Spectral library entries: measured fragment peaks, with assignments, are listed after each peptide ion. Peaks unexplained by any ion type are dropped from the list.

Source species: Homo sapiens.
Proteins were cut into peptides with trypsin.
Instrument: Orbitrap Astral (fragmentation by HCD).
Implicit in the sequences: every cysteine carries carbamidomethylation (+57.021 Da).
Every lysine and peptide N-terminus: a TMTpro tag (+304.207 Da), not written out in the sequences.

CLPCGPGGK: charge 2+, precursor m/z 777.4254
<pre>
- m=305.214 h=26.3 [cleaved tag]
- m=315.111 h=22.5 [internal PCG]
- m=437.248 h=41.8 [a1]
- m=451.323 h=19.9 [y1]
- m=465.243 h=42.0 [b1]
- m=550.337 h=6.2 [a2]
- m=578.327 h=24.4 [b2]
- m=662.414 h=23.6 [y4]
- m=675.391 h=8.9 [b3]
- m=719.442 h=67.6 [y5]
- m=862.445 h=9.1 [y6-NH3]
- m=879.474 h=9.0 [y6]
- m=976.515 h=100.0 [y7]
- m=1028.488 h=7.7 [b7-H2O]
</pre>
Match confidence: 99%

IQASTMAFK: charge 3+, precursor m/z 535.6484
<pre>
- m=120.081 h=38.0 [immonium F]
- m=175.090 h=6.0 [internal MA-CO]
- m=203.084 h=4.1 [internal MA]
- m=205.100 h=8.2 [internal TM-CO]
- m=233.095 h=5.4 [internal TM]
- m=299.696 h=5.0 [y2(2+)]
- m=304.132 h=1.4 [internal TMA]
- m=305.215 h=11.3 [cleaved tag]
- m=390.305 h=9.3 [a1]
- m=418.298 h=62.2 [b1]
- m=434.295 h=1.2 [y1-NH3]
- m=451.320 h=83.8 [y1]
- m=518.362 h=1.8 [a2]
- m=546.357 h=57.8 [b2]
- m=589.402 h=6.3 [a3]
- m=598.388 h=100.0 [y2]
- m=600.368 h=3.0 [b3-NH3]
- m=617.393 h=45.7 [b3]
- m=651.417 h=1.5 [y3-H2O]
- m=669.425 h=57.7 [y3]
- m=676.429 h=4.8 [a4]
- m=686.414 h=31.6 [b4-H2O]
- m=704.426 h=20.3 [b4]
- m=777.480 h=4.6 [a5]
- m=787.464 h=46.7 [b5-H2O]
- m=800.466 h=8.1 [y4]
- m=805.473 h=48.3 [b5]
- m=908.519 h=2.1 [a6]
- m=918.505 h=2.5 [b6-H2O]
- m=936.513 h=6.1 [b6]
- m=1007.552 h=4.3 [b7]
</pre>
Match confidence: 99%

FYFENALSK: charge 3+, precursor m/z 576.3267
<pre>
- m=120.081 h=48.2 [immonium F]
- m=136.075 h=16.0 [immonium Y]
- m=158.092 h=5.5 [internal NA-CO]
- m=173.127 h=5.3 [internal LS-CO]
- m=185.127 h=3.0 [internal AL]
- m=186.086 h=3.5 [internal NA]
- m=201.123 h=2.2 [internal LS]
- m=226.081 h=14.9 [internal EN-H2O]
- m=244.091 h=5.1 [internal EN]
- m=277.117 h=3.8 [internal FE]
- m=305.213 h=13.8 [cleaved tag]
- m=391.159 h=3.5 [internal FEN]
- m=418.761 h=2.5 [y5(2+)]
- m=440.182 h=3.2 [internal YFE]
- m=451.318 h=44.4 [y1]
- m=452.284 h=34.3 [b1]
- m=520.340 h=4.2 [y2-H2O]
- m=538.352 h=100.0 [y2]
- m=587.351 h=12.1 [a2]
- m=615.345 h=63.5 [b2]
- m=651.435 h=22.4 [y3]
- m=734.417 h=9.6 [a3]
- m=762.414 h=56.7 [b3]
- m=863.456 h=4.2 [a4]
- m=891.457 h=52.1 [b4]
- m=987.488 h=2.5 [b5-H2O]
- m=1005.498 h=18.7 [b5]
- m=1076.535 h=18.2 [b6]
</pre>
Match confidence: 99%

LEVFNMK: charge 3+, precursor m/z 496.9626
<pre>
- m=120.080 h=100.0 [immonium F]
- m=121.086 h=1.8 [immonium F isotope]
- m=262.119 h=6.5 [internal FN]
- m=305.214 h=8.5 [cleaved tag]
- m=390.303 h=6.1 [a1]
- m=418.297 h=19.2 [b1]
- m=451.319 h=58.6 [y1]
- m=491.283 h=2.2 [p-NH3(3+)]
- m=519.343 h=12.7 [a2]
- m=547.340 h=77.2 [b2]
- m=582.359 h=23.0 [y2]
- m=618.416 h=10.0 [a3]
- m=628.395 h=3.6 [b3-H2O]
- m=646.408 h=47.0 [b3]
- m=679.376 h=10.5 [y3-NH3]
- m=696.400 h=13.0 [y3]
- m=765.482 h=2.5 [a4]
- m=793.477 h=24.2 [b4]
- m=826.448 h=8.9 [y4-NH3]
- m=889.509 h=1.3 [b5-H2O]
- m=907.520 h=7.8 [b5]
- m=1020.540 h=2.4 [b6-H2O]
</pre>
Match confidence: 98%